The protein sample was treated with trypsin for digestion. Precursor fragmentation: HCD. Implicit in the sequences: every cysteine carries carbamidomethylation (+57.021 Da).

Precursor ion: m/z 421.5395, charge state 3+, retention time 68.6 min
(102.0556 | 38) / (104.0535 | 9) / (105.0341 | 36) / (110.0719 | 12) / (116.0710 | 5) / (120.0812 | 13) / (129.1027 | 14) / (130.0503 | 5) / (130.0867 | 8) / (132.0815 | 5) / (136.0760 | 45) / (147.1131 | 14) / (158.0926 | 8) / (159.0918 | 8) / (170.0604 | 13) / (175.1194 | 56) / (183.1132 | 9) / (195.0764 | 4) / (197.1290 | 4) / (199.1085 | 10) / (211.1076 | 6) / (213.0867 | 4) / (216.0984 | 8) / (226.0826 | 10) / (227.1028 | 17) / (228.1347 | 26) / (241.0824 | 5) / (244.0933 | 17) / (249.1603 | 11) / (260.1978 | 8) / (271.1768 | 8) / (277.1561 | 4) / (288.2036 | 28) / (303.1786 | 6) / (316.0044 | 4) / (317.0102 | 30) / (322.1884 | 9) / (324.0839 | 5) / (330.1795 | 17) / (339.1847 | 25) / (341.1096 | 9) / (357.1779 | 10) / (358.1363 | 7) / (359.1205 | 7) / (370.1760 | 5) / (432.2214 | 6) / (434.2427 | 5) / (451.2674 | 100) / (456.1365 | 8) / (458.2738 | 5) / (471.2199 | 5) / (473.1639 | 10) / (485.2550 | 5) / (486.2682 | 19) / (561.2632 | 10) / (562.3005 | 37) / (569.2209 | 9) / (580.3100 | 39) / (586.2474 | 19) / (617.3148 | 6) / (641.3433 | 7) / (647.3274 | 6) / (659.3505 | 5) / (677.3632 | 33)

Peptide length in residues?
It has 10 residues.

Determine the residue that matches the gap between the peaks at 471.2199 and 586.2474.
The spacing comes out at 115.0275. That corresponds to aspartate (D), residue mass 115.0269.

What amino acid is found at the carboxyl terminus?
Arginine [R].

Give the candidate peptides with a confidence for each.
INENDPEYIR
Certainty: near certain, 99%
Next best: n/a

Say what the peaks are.
102.0556 → imm(E)
136.0760 → imm(Y)
158.0926 → y1-NH3
175.1194 → y1
199.1085 → int. PE-CO
211.1076 → b2-NH3
213.0867 → int. DP
216.0984 → int. NE-CO
226.0826 → int. NE-H2O
227.1028 → int. PE
228.1347 → b2
244.0933 → int. NE
249.1603 → int. YI-CO
271.1768 → y2-NH3
277.1561 → int. YI
288.2036 → y2
330.1795 → y5-H2O²⁺
339.1847 → y5²⁺
341.1096 → int. END-H2O
357.1779 → b3
358.1363 → int. NEN
359.1205 → int. END
434.2427 → y3-NH3
451.2674 → y3
471.2199 → b4
473.1639 → int. NEND
562.3005 → y4-H2O
569.2209 → b5-NH3
580.3100 → y4
586.2474 → b5
659.3505 → y5-H2O
677.3632 → y5

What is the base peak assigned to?
Assignment for m/z 451.2674: y3, i.e. the last 3 residues (YIR), charge 1+.